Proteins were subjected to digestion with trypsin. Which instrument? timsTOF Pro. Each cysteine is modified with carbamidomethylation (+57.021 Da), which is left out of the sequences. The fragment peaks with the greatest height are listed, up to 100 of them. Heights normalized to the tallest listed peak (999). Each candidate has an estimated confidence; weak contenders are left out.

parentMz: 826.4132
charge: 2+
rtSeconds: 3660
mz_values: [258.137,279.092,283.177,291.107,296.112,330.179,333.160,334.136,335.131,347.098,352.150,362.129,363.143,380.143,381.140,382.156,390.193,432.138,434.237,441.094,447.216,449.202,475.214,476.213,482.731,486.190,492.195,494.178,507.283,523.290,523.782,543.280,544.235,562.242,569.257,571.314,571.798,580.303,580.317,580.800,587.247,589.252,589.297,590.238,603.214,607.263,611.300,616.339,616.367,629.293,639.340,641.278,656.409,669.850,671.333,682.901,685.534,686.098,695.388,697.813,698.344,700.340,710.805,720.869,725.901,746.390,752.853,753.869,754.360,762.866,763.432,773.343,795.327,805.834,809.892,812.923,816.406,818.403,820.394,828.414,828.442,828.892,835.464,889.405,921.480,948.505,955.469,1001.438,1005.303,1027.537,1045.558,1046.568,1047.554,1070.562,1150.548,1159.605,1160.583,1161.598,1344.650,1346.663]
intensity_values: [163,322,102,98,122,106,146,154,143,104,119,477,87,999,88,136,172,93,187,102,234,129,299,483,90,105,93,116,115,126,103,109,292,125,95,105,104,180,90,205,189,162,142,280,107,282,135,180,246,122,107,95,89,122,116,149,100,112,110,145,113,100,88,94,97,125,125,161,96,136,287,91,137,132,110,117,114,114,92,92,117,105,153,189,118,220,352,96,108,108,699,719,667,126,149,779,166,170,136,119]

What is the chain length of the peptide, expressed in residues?
The peptide has 14 residues.

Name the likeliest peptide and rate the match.
DYTINPNAFLLDQK [very high]

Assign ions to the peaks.
279.092 is b2 | 352.150 is a3 | 362.129 is b3-H2O | 380.143 is b3 | 390.193 is y3 | 475.214 is b4-H2O | 523.290 is y9(2+) | 571.314 is y10-H2O(2+) | 571.798 is y10-NH3(2+) | 580.303 is y10(2+) | 580.800 is y10(2+) iso1 | 589.252 is b5-H2O | 590.238 is b5-NH3 | 607.263 is b5 | 616.367 is y5 | 746.390 is y6-NH3 | 763.432 is y6 | 889.405 is b8 | 948.505 is y8 | 1027.537 is y9-H2O | 1045.558 is y9 | 1046.568 is y9 iso1 | 1159.605 is y10

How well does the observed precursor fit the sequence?
Calculated m/z 826.4199 implies an error of -8.2 ppm.

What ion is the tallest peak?
The signal at m/z 380.143 is annotated b3: the first 3 residues (DYT), charge 1+.